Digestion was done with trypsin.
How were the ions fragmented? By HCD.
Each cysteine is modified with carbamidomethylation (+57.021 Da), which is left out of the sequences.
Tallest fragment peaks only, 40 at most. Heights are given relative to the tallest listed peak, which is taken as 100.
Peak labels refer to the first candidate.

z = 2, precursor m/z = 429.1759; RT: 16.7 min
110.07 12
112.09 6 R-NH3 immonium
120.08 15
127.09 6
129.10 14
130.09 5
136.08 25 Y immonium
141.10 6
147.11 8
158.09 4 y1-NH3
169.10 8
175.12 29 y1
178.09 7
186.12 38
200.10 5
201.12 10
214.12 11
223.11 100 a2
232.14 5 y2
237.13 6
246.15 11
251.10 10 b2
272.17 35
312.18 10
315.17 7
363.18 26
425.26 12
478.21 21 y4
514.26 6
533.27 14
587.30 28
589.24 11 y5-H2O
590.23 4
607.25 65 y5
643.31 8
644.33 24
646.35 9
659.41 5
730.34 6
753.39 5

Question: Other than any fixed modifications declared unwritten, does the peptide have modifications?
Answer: No reportable modification.

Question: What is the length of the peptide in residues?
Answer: A total of 7 residues.

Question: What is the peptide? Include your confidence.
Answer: SYEMDGR (confidence 90%)